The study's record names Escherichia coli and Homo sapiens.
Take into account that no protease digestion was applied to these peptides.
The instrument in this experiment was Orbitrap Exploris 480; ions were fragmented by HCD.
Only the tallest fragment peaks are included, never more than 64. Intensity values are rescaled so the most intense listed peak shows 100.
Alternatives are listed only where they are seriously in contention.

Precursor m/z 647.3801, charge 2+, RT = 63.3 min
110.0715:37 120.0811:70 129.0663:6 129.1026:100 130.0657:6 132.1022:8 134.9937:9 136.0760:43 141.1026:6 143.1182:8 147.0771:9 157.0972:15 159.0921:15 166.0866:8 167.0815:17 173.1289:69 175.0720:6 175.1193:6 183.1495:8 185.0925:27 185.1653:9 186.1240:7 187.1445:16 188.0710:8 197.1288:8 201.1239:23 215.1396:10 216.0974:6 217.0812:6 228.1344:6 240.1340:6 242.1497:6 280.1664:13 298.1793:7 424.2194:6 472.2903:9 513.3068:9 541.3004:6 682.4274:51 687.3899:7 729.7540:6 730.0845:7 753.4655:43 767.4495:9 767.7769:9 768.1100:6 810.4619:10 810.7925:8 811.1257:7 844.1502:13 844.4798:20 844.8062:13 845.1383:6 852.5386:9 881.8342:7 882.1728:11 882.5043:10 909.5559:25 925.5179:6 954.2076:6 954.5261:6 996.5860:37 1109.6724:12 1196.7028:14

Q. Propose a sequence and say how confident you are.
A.
#1 PSLSGVAPLPRSL: 99%

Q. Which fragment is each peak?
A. 132.1022 = y1; 472.2903 = y4; 682.4274 = y6; 753.4655 = y7; 852.5386 = y8; 909.5559 = y9; 996.5860 = y10; 1109.6724 = y11; 1196.7028 = y12; 185.0925 = b2; 298.1793 = b3; 541.3004 = b6; 201.1239 = y2-H2O; 167.0815 = b2-H2O; 280.1664 = b3-H2O; 424.2194 = b5-H2O; 157.0972 = a2; 513.3068 = a6; 228.1344 = internal GVA

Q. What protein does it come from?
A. Host cell factor 1 (HCFC1, P51610, Homo sapiens), residues 245 to 257.

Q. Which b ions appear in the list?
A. b2, b3 and b6.